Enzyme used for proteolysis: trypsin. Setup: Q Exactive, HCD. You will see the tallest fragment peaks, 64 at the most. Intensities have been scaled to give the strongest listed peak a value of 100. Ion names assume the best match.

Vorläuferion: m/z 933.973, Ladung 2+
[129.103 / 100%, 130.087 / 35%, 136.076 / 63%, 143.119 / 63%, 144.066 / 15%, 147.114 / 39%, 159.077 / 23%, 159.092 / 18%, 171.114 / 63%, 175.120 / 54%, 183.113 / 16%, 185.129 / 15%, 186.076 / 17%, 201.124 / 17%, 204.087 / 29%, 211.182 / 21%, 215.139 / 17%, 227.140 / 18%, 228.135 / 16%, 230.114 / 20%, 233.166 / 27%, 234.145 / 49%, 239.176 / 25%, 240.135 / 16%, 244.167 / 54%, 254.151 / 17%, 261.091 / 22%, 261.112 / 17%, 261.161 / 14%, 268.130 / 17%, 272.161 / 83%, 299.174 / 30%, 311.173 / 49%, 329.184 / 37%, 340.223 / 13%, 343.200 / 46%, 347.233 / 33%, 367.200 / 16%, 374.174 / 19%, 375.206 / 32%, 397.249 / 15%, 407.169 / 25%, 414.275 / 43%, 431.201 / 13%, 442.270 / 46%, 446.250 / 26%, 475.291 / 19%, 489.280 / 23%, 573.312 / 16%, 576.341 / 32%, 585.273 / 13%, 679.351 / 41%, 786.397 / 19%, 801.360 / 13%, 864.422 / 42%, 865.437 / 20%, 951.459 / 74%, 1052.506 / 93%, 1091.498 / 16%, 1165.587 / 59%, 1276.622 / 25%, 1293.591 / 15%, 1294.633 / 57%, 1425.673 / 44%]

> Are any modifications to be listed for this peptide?
The answer is no.

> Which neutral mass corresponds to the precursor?
1865.931 Da. Working: subtract the proton mass 1.00728 from the m/z, then multiply by 2.

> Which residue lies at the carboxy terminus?
Lysine [K].

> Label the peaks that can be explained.
147.114: y1 +K
234.145: y2 +S
347.233: y3 +L
475.291: y4 +Q
576.341: y5 +T
679.351: y6 +C
864.422: y8 +GQ
951.459: y9 +S
1052.506: y10 +T
1165.587: y11 +L
1294.633: y12 +E
1425.673: y13 +M
171.114: b2 +AV
272.161: b3 +T
329.184: b4 +G
442.270: b5 +L
573.312: b6 +M
129.103: y1-H2O
130.087: y1-NH3
1276.622: y12-H2O
254.151: b3-H2O
311.173: b4-H2O
143.119: a2
244.167: a3
414.275: a5
159.077: int(TG)
183.113: int(VT-H2O)
201.124: int(VT)
215.139: int(LT)
230.114: int(TQ)
261.091: int(ME)
343.200: int(TQL)
374.174: int(LME)
431.201: int(GLME)

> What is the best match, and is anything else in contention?
* AVTGLMELTSGQCTQLSK, 99%